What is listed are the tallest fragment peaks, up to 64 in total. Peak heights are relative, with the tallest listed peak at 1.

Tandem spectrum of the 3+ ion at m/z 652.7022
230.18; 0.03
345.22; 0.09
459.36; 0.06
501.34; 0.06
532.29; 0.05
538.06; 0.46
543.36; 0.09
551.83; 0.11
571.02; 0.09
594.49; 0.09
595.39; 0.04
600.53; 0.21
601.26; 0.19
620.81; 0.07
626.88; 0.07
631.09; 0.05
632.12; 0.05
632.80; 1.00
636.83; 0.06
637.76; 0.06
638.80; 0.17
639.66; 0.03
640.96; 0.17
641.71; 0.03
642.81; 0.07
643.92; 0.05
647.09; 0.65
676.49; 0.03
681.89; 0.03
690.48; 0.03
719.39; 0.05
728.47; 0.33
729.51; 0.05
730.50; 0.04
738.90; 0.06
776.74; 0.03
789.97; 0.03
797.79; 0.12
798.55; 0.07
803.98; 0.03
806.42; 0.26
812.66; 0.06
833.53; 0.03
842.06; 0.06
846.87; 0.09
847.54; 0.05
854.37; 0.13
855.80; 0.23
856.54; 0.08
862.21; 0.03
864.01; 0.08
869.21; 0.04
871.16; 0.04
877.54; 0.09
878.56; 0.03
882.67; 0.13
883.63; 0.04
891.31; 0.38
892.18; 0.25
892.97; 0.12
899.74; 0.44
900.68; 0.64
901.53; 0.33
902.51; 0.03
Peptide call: (tmt)-DRPFK(tmt)PYNFSAR
Match confidence: confident, 99%
Mods: a TMT 6/10/11-plex tag on the N-terminus and a TMT 6/10/11-plex tag on K5
Formula: C85[13C]8H140N22[15N]2O22
Monoisotopic mass: 1955.0783 Da
Intensity explained: 39%
Bonds covered: 9 of 11
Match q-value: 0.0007
Species: Mus musculus
Observed mass: 1955.085 Da
What each peak is:
345.22: b1
501.34: b2
538.06: y11 3+
551.83: b5 2+
571.02: b10 3+
594.49: y5
595.39: y5 M+1
600.53: b6 2+
647.09: p-H2O 3+
681.89: b7 2+
728.47: y10 2+
738.90: b8 2+
806.42: y11 2+
812.66: b9 2+
854.37: y7
855.80: b10 2+
882.67: b11-H2O 2+
891.31: b11 2+

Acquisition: In terms of species, the sample is from Mus musculus. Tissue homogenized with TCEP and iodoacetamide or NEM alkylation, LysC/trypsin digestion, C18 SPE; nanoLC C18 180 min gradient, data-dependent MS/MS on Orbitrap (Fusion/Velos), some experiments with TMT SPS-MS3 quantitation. The sample was digested using trypsin. Mass spectrometer LTQ Orbitrap Velos, fragmentation CID. The fragment scans are low resolution (about ±0.5 m/z).